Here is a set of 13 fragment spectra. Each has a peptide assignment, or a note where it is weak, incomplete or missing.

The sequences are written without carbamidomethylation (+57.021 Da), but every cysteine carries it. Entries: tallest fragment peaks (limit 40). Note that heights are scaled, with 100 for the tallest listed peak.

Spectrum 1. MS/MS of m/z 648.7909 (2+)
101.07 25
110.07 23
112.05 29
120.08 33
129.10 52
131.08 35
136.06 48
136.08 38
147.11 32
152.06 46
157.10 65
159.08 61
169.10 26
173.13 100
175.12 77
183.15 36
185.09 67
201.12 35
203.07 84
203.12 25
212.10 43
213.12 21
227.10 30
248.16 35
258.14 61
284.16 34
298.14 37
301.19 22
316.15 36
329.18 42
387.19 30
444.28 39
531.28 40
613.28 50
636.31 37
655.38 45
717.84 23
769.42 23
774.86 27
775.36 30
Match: unknown

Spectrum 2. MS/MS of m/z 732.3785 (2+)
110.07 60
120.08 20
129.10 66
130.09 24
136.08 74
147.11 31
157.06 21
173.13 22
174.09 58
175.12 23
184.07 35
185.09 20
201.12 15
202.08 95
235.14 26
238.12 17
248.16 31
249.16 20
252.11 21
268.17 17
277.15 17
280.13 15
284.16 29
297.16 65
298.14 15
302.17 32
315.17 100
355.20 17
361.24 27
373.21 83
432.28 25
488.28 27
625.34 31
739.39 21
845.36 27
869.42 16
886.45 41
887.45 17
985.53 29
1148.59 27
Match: NSIYVFNHNNLK with an M+1 precursor
Confidence: good, 90%
Cleavages seen: 7 of 11
Interpreted peaks: 147.11 y1 | 488.28 y4 | 625.34 y5 | 739.39 y6 | 886.45 y7 | 1148.59 y9 | 202.08 b2 | 315.17 b3 | 129.10 y1-H2O | 130.09 y1-NH3 | 869.42 y7-NH3 | 184.07 b2-H2O | 297.16 b3-H2O | 298.14 b3-NH3 | 174.09 a2 | 173.13 int. SI-CO | 201.12 int. SI | 249.16 int. IY-CO | 252.11 int. NH | 277.15 int. IY | 110.07 immonium H | 120.08 immonium F | 136.08 immonium Y

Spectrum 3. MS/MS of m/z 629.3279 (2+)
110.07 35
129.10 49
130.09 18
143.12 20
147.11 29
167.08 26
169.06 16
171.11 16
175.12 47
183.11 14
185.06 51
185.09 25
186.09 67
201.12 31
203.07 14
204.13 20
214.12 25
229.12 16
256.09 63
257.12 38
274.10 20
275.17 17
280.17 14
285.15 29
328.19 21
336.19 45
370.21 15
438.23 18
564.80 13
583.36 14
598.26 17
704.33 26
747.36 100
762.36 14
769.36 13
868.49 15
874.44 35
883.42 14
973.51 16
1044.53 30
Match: VNPSLPGSETTR
Confidence: tentative, 40%
Also possible: something unlisted (tentative, 60%)
Interpreted peaks: 175.12 y1 | 747.36 y7 | 1044.53 y10 | 214.12 b2

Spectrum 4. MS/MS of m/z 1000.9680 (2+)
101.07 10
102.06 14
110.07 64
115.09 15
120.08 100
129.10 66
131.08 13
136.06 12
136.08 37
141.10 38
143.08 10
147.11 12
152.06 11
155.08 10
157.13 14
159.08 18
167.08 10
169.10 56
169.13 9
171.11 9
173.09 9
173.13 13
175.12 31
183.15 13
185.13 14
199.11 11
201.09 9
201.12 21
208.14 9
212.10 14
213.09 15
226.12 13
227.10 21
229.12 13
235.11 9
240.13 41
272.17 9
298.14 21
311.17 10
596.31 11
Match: no reliable match

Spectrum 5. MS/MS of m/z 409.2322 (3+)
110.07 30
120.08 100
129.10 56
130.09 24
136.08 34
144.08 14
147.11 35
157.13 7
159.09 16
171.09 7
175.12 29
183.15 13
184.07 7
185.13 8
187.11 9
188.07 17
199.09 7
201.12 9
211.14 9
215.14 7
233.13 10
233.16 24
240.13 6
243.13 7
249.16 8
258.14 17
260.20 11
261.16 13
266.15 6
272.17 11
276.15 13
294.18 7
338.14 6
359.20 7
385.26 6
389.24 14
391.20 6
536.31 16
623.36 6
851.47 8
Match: FKDSVLFLEK
Confidence: good, 95%
Cleavages seen: 5 of 9
Source protein: Multiple RNA-binding domain-containing protein 1 (mrd-1, Q7SG09)
Taxon: Neurospora crassa
Interpreted peaks: 147.11 y1 | 276.15 y2 | 389.24 y3 | 536.31 y4 | 391.20 b3 | 129.10 y1-H2O | 130.09 y1-NH3 | 258.14 y2-H2O | 120.08 immonium F

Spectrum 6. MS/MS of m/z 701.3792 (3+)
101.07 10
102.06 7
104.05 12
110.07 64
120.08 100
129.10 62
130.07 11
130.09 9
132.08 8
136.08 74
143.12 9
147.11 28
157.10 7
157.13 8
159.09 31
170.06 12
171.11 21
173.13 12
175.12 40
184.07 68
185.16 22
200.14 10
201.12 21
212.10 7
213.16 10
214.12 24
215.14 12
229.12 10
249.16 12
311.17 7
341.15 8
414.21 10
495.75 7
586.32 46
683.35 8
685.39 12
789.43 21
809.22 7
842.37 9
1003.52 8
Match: no peptide assigned

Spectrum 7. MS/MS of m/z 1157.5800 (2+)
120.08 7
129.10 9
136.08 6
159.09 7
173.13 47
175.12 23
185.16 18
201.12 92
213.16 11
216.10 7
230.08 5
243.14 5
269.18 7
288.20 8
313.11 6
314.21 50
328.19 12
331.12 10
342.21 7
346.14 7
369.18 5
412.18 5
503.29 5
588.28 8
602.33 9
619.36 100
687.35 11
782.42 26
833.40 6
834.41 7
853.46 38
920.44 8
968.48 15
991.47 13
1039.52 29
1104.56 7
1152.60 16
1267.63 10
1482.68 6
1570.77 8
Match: none found

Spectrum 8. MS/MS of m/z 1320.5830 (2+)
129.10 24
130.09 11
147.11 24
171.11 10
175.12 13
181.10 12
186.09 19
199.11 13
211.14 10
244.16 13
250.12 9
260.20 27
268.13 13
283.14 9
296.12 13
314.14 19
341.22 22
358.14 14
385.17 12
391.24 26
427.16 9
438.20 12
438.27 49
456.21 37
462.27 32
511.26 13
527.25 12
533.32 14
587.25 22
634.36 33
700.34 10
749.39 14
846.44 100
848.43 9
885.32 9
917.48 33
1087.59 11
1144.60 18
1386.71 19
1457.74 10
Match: no peptide assigned

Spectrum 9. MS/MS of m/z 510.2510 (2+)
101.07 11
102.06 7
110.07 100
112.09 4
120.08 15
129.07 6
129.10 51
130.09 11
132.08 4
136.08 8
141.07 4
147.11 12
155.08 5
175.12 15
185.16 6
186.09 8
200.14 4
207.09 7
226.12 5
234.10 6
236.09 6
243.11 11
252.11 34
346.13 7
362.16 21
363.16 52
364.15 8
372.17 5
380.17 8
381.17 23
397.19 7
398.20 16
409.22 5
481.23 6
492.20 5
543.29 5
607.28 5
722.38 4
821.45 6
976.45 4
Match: AGGAGVAM(ox)ANGK
Confidence: fair, 80%
Also possible: something unlisted (speculative, 20%)
Interpreted peaks: 147.11 y1 | 607.28 y6 | 129.07 b2 | 186.09 b3 | 129.10 y1-H2O | 130.09 y1-NH3 | 543.29 y6-CH4SO | 101.07 a2

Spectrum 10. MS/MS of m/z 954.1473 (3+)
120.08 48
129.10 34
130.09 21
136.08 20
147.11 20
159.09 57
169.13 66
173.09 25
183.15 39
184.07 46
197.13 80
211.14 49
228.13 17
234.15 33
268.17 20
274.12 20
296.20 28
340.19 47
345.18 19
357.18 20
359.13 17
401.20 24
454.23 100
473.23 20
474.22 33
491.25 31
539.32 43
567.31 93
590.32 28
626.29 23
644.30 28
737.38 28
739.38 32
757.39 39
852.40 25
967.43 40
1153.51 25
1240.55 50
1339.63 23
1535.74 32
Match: unidentified

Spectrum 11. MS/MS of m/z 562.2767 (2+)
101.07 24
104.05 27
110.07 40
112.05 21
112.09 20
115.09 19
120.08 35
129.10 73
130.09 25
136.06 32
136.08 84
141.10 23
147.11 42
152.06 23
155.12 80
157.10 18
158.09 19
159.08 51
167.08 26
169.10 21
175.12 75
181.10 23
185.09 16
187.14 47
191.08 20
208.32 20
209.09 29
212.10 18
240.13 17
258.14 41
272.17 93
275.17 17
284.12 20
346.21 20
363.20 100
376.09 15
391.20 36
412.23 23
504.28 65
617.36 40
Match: EPS(ph)ILGTAQK
Confidence: fair, 80%
Also possible: something unlisted (speculative, 20%)
Interpreted peaks: 147.11 y1 | 275.17 y2 | 346.21 y3 | 504.28 y5 | 617.36 y6 | 129.10 y1-H2O | 130.09 y1-NH3 | 258.14 y2-NH3 | 209.09 b2-H2O | 376.09 b3-H2O | 101.07 immonium Q

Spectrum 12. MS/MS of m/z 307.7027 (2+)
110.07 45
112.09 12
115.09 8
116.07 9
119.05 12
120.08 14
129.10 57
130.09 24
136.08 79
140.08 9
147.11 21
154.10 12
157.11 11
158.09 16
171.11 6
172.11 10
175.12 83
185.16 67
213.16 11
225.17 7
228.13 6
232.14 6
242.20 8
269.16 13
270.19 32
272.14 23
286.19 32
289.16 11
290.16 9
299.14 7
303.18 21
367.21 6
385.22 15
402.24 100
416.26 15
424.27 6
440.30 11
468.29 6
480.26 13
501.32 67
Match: unassigned

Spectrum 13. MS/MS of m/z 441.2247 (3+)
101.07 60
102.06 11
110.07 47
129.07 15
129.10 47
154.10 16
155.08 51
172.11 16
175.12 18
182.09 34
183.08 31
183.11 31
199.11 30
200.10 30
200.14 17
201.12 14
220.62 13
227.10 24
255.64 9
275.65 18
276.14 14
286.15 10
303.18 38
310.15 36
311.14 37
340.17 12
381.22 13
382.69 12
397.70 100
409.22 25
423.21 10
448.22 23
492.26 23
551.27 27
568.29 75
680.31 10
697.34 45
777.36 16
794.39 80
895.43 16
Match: not identified

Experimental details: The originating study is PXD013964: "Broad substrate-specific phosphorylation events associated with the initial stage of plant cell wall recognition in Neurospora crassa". Derived from Neurospora crassa. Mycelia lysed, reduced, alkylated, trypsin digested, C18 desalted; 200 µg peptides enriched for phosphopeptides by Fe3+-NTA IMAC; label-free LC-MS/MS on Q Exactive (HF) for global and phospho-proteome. The protease here was trypsin.